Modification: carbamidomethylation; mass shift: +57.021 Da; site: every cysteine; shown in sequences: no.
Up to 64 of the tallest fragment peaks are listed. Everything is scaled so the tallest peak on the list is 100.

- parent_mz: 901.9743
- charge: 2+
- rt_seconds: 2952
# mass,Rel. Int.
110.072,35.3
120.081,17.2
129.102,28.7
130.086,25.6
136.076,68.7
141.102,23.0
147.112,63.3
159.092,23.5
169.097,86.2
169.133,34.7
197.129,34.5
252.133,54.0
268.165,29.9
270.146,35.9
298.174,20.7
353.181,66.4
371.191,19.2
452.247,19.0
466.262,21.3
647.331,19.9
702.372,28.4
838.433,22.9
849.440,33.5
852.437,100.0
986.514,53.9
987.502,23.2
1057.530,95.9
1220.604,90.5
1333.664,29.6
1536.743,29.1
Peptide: VPATTLYAHFEQANIK, probability 0.99
Molecular formula: C83H127N21O24
Monoisotopic mass: 1801.9363 Da
Share of listed intensity explained: 82%
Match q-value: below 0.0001
Taxon: Homo sapiens
Precursor neutral mass: 1801.934 Da
Assignments:
110.072: imm H
120.081: imm F
129.102: y1-H2O
130.086: y1-NH3
136.076: imm Y
141.102: internal-PA-CO
147.112: y1
169.097: internal-PA
169.133: a2
197.129: b2
252.133: internal-PAT-H2O
268.165: b3
270.146: internal-PAT
371.191: internal-PATT
452.247: b5-H2O
702.372: y6
849.440: y7
852.437: y15^2
986.514: y8
1057.530: y9
1220.604: y10
1333.664: y11

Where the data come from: The material is from Homo sapiens. Anti-FLAG immunoprecipitation from HepG2 lysates, SDS-PAGE, in-gel trypsin digestion; nano-LC on C18 column, Q Exactive, data-dependent top-20 HCD, positive mode. The protease used was trypsin. Note that the data were acquired on Q Exactive with HCD fragmentation.